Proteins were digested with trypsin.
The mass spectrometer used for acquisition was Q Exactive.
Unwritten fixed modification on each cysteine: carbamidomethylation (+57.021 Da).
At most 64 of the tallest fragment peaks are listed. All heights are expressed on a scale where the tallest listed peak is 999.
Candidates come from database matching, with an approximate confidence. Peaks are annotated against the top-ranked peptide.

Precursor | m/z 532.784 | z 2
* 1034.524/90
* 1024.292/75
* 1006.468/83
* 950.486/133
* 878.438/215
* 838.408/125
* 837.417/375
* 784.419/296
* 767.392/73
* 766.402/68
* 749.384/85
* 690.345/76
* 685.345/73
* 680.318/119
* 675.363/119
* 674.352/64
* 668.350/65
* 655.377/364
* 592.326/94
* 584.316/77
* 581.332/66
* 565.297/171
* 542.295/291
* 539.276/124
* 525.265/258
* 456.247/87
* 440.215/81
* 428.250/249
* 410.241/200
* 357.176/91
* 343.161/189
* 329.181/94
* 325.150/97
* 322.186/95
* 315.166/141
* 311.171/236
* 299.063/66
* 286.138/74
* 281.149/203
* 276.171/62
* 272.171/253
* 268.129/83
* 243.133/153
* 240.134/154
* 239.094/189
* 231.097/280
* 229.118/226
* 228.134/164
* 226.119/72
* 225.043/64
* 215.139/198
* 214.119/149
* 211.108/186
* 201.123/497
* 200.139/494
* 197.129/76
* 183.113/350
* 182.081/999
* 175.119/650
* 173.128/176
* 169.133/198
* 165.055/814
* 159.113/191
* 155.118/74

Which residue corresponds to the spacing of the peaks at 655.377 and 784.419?
The gap equals 129.042 and corresponds to glutamate (E), which has a residue mass of 129.043.

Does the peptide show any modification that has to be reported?
No.

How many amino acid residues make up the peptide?
9 residues in total.

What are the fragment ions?
182.08  y1
281.15  y2
200.14  b2
329.18  b3
428.25  b4
542.30  b5
655.38  b6
784.42  b7
183.11  b2-NH3
311.17  b3-H2O
410.24  b4-H2O
525.27  b5-NH3
766.40  b7-H2O
767.39  b7-NH3
325.15  int(EVN-H2O)
343.16  int(EVN)
357.18  int(NLE)
456.25  int(EVNL)

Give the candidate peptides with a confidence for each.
{"AKEVNLEVY": "99%"}

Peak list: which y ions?
y1 and y2.

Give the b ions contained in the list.
b2, b3, b4, b5, b6 and b7.

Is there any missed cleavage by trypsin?
1 left uncut: after K2.

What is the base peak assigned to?
The peak at m/z 182.081 is assigned to y1, which represents the last residue (Y), charge 1+.